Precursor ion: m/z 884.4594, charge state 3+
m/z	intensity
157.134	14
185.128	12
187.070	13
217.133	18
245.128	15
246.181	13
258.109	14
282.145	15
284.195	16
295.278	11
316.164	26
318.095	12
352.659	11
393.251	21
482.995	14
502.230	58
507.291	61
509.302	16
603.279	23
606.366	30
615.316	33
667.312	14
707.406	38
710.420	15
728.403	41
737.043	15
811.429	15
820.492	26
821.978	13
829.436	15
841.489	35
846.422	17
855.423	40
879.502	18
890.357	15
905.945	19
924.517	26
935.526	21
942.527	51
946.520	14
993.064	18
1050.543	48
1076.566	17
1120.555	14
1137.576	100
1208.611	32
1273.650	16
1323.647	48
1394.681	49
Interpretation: LAEGLMLLTPFAADASDDLTVNFVK
Probability: 0.98
Modified residues: none
Molecular formula: C120H191N27O38S
Monoisotopic mass: 2650.3564 Da
Mass error: -0.0 ppm
Bond coverage: 17 of 24
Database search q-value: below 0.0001
Protein match: ABC transporter substrate-binding protein (ABID13_001544, A0A3E2VFW0)
Species: Enterocloster citroniae
Residues whose order the peaks leave open: L1-A2, E3-M6, P10-A12, V24-K25
Peaks accounted for: a2 157.134 | b2 185.128 | internal EG 187.070 | internal PF-CO 217.133 | internal PF 245.128 | y2 246.181 | internal AEG 258.109 | internal PFA 316.164 | internal SDD 318.095 | y3 393.251 | internal PFAAD 502.230 | y4 507.291 | y5 606.366 | b6 615.316 | y6 707.406 | b7 728.403 | y7 820.492 | b8 841.489 | y16-H2O++ 846.422 | y16++ 855.423 | y17++ 905.945 | b9-H2O 924.517 | y8 935.526 | b9 942.527 | y9 1050.543 | y10-NH3 1120.555 | y10 1137.576 | y11 1208.611 | y12 1323.647 | y13 1394.681

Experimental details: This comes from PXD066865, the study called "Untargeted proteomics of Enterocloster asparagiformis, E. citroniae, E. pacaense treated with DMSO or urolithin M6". The sample: material: cell lysate; treatment: vehicle (DMSO); time: 4 h. The proteins had been digested by trypsin. Spectra from Orbitrap Fusion.